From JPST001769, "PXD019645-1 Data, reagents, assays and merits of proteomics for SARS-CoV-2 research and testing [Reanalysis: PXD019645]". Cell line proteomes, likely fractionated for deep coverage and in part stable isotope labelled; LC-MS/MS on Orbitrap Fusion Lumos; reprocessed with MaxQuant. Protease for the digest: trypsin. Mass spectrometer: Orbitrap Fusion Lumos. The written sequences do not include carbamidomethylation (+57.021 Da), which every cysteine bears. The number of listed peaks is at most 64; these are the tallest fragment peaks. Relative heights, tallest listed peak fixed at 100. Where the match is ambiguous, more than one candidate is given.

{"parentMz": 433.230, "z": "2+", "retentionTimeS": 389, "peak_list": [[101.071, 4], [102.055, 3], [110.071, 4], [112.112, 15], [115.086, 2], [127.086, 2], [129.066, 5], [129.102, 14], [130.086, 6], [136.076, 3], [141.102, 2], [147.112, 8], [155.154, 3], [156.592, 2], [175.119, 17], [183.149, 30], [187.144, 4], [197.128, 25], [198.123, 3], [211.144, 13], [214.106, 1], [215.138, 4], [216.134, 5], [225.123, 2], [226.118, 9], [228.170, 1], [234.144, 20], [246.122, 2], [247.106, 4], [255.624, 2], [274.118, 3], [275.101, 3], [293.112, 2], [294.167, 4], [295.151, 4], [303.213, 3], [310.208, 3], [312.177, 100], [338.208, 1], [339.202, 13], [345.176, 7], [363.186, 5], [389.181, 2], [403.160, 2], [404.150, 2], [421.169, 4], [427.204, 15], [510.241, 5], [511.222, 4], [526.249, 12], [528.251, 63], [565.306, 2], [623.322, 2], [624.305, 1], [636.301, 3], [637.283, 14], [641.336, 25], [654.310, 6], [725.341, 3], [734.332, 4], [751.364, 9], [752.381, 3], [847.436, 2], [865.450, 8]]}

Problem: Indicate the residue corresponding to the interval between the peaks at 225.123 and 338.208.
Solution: A difference of 113.085 is observed; it matches leucine or isoleucine (L/I), residue mass 113.084.

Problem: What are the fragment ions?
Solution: 101.071 is Q immonium | 110.071 is H immonium | 175.119 is y1+ | 187.144 is int IT-CO | 197.128 is a2+ | 215.138 is int IT | 225.123 is b2+ | 255.624 is y4-H2O++ | 294.167 is y2-H2O+ | 295.151 is y2-NH3+ | 312.177 is y2+ | 338.208 is b3+ | 427.204 is y3+ | 510.241 is y4-H2O+ | 511.222 is y4-NH3+ | 528.251 is y4+ | 623.322 is y5-H2O+ | 624.305 is y5-NH3+ | 641.336 is y5+ | 865.450 is precursor+

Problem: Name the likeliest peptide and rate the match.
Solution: [Gln->pyro-Glu]-QIITDHR
Confidence in the match: 0.99
Close rivals: none

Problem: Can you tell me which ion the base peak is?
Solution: The peak at m/z 312.177 is assigned to y2+, which represents the last 2 residues (HR), charge 1+.

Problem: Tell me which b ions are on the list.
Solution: b2 and b3.